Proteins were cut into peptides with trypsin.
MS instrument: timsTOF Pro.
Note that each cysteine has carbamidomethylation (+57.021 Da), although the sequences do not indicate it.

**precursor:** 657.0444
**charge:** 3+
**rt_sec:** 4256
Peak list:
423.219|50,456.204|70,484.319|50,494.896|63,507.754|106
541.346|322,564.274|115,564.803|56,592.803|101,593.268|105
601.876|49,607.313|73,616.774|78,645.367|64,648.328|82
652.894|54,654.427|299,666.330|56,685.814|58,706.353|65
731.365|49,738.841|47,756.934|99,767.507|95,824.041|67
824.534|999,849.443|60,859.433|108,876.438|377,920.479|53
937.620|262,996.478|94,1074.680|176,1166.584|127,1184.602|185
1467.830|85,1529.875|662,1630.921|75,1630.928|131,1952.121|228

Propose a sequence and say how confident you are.
QPLTPETQHLGILGPVLR, 99%

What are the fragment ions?
mz,ion
484.319,y4
541.346,y5
654.427,y6
767.507,y7
824.534,y8
937.620,y9
1074.680,y10
601.876,y11++
1529.875,y14
1630.928,y15
756.934,y14-NH3++
423.219,b4-NH3
648.328,b6-H2O
507.754,b9-H2O++
1184.602,b11-H2O
592.803,b11-H2O++
593.268,internal PETQH
706.353,internal PETQHL

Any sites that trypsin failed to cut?
None were missed.

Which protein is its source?
ferroxidase (A0A8K9UEZ5, Oncorhynchus mykiss), residues 445 to 462 (shared; other genes: 9).

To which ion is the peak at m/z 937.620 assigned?
mz=937.620; ion=y9; description=the last 9 residues (LGILGPVLR), charge 1+